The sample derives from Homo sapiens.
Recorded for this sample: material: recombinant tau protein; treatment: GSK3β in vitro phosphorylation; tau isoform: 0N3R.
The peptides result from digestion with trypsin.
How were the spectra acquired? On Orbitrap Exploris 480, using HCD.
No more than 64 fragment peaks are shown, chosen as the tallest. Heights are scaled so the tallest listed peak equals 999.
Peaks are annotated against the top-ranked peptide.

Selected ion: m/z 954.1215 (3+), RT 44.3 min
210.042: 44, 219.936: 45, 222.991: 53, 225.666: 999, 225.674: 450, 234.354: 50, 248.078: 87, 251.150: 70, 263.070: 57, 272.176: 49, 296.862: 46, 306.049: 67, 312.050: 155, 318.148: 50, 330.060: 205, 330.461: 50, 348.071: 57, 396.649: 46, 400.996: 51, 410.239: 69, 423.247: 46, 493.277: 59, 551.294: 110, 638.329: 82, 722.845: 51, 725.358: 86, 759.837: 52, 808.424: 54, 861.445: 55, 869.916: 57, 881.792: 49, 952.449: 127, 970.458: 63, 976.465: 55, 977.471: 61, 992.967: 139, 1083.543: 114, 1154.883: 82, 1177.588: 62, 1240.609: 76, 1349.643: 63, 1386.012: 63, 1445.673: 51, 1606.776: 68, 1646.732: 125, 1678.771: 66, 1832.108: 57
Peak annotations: {"b2": 251.150, "int. PQLA": 410.239, "b5": 551.294, "b6": 638.329, "b14²⁺": 722.845, "b7": 725.358, "b10-H2O": 952.449, "b10": 970.458, "b19²⁺": 992.967, "b11": 1083.543, "b16": 1646.732}
Proposed peptide: HLSNVSSTGSIDM[Oxidation]VDSPQLATLADEVSA
Confidence: 90%
Modifications: oxidation on M13; Formula: C118H194N32O48S; Matched intensity: 22%; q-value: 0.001; Protein's organism: Homo sapiens; Measured neutral mass: 2859.343 Da